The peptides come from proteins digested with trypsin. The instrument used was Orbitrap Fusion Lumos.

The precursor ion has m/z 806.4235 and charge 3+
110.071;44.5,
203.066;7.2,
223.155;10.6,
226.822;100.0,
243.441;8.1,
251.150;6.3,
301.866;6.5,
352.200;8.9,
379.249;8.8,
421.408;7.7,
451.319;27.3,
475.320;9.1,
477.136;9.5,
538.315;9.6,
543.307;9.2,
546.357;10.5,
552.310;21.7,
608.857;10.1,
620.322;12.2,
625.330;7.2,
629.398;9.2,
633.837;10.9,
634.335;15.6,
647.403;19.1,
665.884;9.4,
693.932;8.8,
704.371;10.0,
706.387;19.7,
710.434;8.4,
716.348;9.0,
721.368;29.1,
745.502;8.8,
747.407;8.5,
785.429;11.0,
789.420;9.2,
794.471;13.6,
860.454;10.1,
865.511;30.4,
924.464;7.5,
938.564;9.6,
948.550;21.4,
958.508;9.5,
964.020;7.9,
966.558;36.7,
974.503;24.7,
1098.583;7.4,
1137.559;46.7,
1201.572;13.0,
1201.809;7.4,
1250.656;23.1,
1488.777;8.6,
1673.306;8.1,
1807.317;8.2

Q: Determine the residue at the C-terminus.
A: Arginine [R].

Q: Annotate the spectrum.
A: 110.07 H immonium, 352.20 internal THL, 543.31 b8-H2O 2+, 546.36 b3, 552.31 b8 2+, 608.86 b9 2+, 629.40 b4-H2O, 647.40 b4, 706.39 y6, 747.41 b11 2+, 789.42 y7-CH4SO, 794.47 b5, 865.51 b6, 924.46 y8, 938.56 a7, 948.55 b7-H2O, 966.56 b7, 974.50 y9-CH4SO, 1201.57 y10, 1250.66 y11-CH4SO

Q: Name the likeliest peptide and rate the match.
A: [+304.2071]-AGITFATHLYNAM[+15.9949]PYITGR (firm)

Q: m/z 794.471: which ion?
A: At m/z 794.471 the ion is b5, which denotes the first 5 residues (AGITF), charge 1+.

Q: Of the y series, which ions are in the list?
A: y6, y8 and y10.

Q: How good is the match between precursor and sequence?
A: From the calculated m/z, 806.4251, an error of -2.0 ppm follows.

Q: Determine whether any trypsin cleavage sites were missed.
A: None present.